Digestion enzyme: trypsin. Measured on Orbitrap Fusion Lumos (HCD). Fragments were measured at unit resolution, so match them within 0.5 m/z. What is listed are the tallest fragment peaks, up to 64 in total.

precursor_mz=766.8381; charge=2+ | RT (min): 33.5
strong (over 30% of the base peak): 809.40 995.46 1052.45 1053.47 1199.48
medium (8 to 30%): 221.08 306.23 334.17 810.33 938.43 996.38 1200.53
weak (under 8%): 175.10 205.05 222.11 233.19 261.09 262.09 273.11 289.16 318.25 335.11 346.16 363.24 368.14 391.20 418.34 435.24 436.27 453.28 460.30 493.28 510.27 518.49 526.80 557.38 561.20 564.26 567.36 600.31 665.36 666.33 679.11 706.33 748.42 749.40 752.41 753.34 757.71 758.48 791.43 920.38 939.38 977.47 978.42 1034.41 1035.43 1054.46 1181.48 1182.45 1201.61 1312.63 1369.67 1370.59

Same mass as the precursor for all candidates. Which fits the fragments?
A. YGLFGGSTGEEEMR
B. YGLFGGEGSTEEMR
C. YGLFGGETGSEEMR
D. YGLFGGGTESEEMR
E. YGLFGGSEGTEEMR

Answer: B

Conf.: 99%
Peak annotations: 175.10 [y1], 221.08 [b2], 289.16 [y2-NH3], 306.23 [y2 or a3], 334.17 [b3], 435.24 [y3], 453.28 [a4], 510.27 [a5], 564.26 [y4], 600.31 [y11++], 665.36 [y5], 666.33 [y5 13C], 706.33 [b7-H2O], 752.41 [y6], 753.34 [y6 13C], 791.43 [y7-H2O], 809.40 [y7], 810.33 [y7 13C], 920.38 [y8-H2O], 938.43 [y8], 939.38 [y8 13C], 977.47 [y9-H2O], 995.46 [y9], 996.38 [y9 13C], 1034.41 [y10-H2O], 1035.43 [y10-NH3], 1052.45 [y10], 1053.47 [y10 13C], 1181.48 [y11-H2O], 1199.48 [y11], 1200.53 [y11 13C], 1312.63 [y12], 1369.67 [y13], 1370.59 [y13 13C]